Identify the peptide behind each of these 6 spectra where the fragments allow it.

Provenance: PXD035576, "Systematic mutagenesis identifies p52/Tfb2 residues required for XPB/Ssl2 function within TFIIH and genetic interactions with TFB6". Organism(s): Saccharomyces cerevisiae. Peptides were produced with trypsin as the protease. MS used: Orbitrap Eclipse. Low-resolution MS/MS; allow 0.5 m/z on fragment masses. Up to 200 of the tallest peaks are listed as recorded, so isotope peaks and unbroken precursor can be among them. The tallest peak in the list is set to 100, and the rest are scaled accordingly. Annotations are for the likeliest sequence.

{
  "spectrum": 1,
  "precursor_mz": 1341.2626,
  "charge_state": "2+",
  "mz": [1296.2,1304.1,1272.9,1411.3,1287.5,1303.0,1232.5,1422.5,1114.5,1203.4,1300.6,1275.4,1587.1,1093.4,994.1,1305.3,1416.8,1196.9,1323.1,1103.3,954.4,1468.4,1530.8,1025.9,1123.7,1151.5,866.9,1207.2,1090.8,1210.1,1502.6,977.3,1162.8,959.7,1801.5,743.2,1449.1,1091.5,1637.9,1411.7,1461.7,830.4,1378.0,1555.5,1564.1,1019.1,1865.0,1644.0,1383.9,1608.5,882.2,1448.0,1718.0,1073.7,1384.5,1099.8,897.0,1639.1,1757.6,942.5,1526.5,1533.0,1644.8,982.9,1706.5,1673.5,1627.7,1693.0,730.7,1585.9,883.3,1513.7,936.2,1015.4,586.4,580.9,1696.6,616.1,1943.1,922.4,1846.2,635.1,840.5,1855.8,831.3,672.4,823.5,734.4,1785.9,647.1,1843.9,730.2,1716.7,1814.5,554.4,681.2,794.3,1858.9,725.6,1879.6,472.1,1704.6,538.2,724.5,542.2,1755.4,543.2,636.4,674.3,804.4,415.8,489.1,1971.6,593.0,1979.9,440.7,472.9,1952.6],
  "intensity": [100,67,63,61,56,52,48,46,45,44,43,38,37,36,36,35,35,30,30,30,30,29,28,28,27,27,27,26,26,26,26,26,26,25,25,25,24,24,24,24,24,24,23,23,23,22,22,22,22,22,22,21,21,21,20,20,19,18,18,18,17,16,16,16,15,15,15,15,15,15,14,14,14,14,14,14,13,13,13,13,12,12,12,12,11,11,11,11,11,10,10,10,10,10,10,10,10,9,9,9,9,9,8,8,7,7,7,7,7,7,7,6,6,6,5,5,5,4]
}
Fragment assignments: y4 (472.1), y7 +SAL (743.2), y8 +S (830.4), y9 +F (977.3), y10 +I (1090.8), y11 +I (1203.4), y14 +ITI (1530.8), y15 +I (1644.0), y18 +VSL (1943.1), b10 (1151.5), a10 (1123.7), y8 M+1 (831.3)
Possible peptides:
  YYSDPIVSLIITIIIFSSALPLSR (90%)

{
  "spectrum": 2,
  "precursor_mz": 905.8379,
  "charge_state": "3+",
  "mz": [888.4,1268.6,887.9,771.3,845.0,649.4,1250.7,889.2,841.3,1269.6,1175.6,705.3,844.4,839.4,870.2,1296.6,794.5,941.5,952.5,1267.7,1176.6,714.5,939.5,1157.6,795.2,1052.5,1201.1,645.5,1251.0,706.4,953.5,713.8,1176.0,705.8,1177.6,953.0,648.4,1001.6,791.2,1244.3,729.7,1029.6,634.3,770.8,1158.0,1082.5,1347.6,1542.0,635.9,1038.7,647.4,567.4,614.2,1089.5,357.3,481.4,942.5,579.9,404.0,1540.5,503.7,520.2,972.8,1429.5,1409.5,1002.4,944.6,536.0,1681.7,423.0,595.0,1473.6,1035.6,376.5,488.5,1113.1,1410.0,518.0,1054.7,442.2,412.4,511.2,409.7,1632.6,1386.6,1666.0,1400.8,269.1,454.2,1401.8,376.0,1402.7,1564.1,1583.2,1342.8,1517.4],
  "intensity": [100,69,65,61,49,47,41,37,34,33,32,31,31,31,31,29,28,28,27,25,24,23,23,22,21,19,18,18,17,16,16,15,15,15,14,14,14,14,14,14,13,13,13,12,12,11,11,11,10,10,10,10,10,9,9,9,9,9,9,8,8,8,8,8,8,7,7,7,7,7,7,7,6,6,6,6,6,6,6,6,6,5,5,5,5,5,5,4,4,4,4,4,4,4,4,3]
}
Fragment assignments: y6 (647.4), y7 +F (794.5), y8 +F (941.5), y10 +FS (1175.6), b10 (1001.6), b14++ (714.5), b15++ +L (771.3), b16++ +F (845.0), b17++ +S (887.9), y4-H2O (412.4), y10-H2O (1157.6), b14-H2O++ (705.3), b18-H2O++ (952.5), b12++ or a7 (614.2), y8 M+1 (942.5)
Possible peptides:
  IGPGMVSVFLILSILFSFFCNLVAK (90%)

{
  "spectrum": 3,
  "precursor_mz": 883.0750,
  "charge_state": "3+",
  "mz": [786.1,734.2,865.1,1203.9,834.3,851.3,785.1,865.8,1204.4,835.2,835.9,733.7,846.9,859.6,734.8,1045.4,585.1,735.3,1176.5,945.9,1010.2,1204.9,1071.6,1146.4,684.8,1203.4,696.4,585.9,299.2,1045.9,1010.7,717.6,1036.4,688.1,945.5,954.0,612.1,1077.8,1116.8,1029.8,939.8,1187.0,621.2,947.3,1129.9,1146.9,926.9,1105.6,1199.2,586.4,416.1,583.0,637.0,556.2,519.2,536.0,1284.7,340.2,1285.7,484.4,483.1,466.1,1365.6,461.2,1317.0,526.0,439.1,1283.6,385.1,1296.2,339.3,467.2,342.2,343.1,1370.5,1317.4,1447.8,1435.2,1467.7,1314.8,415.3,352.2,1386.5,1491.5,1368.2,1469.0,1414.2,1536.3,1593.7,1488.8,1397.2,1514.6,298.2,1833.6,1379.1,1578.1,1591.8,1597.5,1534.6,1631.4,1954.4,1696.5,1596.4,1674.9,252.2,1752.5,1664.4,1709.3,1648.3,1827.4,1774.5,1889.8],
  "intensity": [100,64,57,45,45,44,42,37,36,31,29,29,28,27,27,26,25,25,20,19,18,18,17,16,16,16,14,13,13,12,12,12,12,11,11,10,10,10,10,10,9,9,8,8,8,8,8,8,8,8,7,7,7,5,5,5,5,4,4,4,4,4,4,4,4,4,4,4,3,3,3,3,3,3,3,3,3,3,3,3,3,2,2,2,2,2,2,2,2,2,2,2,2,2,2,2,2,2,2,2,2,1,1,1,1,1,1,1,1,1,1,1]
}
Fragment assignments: y4 (461.2), y14++ (859.6), y16++ +DG (945.9), y17++ +E (1010.2), y18++ +A (1045.9), y20++ +SN (1146.4), y21++ +D (1203.9), b10 (1045.4), b3-H2O (339.3), b3-NH3 (340.2), b18++ or y18-H2O++ (1036.4)
Possible peptides:
  QLDSNAEDGDVLRWDDLEDNSLK (90%)

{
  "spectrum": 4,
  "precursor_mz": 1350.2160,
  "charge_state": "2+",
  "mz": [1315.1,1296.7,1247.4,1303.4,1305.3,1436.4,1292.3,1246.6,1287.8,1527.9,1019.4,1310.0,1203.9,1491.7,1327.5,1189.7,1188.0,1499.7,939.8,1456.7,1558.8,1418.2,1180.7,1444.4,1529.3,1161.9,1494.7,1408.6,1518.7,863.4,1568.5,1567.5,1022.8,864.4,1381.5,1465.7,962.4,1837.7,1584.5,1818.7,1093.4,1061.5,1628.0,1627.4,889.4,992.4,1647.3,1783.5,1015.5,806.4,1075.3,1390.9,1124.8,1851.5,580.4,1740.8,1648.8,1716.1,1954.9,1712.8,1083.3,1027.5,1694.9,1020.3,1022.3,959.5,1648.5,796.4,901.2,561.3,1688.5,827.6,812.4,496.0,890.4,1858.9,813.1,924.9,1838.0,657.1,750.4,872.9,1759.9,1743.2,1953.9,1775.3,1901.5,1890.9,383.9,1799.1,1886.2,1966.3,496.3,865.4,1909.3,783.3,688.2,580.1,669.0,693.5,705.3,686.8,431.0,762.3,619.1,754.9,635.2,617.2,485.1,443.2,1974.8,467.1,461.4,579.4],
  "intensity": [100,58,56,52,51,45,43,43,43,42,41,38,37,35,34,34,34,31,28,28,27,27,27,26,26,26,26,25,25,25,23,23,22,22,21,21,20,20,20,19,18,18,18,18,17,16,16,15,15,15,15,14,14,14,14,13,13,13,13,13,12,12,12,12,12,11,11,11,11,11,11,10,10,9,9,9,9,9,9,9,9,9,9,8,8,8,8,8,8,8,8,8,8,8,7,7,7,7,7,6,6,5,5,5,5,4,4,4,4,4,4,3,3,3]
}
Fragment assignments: y5 (580.4), y6 +L (693.5), y7 +L (806.4), y8 +G (863.4), y9 +V (962.4), y10 +G (1019.4), y12 +GL (1189.7), y13 +G (1246.6), y18 (1837.7), b5 (635.2), b14 (1567.5), b4-H2O (431.0), b5-H2O (617.2), b8-NH3 (992.4), b9-NH3 (1093.4), y10 M+1 (1020.3), b14 M+1 (1568.5)
Possible peptides:
  TFLSWLNFTVMLGGLGVGLLNFGDK (90%)

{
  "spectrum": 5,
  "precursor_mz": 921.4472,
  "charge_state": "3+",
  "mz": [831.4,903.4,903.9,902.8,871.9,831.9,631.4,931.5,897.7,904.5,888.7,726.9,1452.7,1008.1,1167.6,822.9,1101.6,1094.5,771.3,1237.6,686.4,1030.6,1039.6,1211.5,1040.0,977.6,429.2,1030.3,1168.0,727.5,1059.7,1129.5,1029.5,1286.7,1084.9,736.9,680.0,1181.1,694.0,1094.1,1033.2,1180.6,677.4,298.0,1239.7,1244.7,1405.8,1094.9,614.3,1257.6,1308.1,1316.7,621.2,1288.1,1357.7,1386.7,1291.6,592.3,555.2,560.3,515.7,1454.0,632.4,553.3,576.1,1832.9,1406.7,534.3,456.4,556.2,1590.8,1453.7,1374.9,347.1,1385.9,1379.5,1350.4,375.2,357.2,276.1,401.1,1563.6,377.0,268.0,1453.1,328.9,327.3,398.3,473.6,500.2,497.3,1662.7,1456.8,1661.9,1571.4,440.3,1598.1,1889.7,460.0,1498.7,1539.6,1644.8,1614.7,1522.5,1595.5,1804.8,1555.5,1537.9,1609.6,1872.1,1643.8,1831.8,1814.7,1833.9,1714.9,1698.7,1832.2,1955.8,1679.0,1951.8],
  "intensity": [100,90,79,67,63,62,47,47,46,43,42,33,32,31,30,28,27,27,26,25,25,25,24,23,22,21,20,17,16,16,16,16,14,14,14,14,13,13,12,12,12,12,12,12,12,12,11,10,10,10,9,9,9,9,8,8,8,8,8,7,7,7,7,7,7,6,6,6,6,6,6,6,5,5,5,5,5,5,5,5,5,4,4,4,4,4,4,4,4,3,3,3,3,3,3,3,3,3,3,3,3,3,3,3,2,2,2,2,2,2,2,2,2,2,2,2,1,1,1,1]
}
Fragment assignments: y9 (931.5), y10 +V (1030.6), y11 +A (1101.6), y13 +NA (1286.7), y14 +A (1357.7), y15++ +D (736.9), y20++ (1008.1), y22++ +GD (1094.5), y23++ +F (1167.6), b3 +(ac)-SWL (429.2), b4 +F (576.1), b8 (977.6), b12 (1405.8), b14 +AN (1590.8), b15 +A (1661.9), b15++ (831.4), b17 +AV (1831.8), b15-NH3 (1644.8), b12 M+1 (1406.7)
Possible peptides:
  (ac)-SWLFGDKTPTDDANAAVGGQDTTKPK (99%)

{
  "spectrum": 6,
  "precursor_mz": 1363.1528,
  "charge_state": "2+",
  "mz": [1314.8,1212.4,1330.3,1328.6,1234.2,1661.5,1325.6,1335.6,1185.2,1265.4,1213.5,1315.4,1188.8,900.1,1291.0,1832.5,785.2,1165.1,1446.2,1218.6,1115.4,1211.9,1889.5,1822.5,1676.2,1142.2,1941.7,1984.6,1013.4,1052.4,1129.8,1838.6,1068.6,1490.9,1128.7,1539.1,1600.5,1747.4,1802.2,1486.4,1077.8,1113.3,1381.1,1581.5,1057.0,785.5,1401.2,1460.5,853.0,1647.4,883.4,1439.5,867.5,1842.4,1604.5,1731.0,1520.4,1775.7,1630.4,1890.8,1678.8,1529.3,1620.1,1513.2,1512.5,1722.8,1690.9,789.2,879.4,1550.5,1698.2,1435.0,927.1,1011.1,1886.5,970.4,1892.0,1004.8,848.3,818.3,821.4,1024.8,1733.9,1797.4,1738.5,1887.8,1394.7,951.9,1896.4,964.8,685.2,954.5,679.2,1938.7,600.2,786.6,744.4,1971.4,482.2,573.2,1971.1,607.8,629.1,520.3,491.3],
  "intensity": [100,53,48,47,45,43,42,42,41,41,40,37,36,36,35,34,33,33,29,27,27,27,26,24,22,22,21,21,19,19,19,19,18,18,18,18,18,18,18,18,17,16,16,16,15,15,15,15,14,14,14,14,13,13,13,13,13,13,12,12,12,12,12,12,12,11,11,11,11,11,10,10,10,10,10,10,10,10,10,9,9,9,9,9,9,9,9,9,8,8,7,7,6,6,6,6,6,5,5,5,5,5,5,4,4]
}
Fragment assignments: y7 (785.2), y8 +D (900.1), y9 +L (1013.4), y14 (1604.5), y15 +G (1661.5), y17 +DL (1889.5), y19++ +FV (1068.6), b14 (1512.5), b6-NH3 (573.2), b8-H2O (818.3)
Possible peptides:
  GLFGNTFVDLGDEFTVLDPTGEEPR (55%)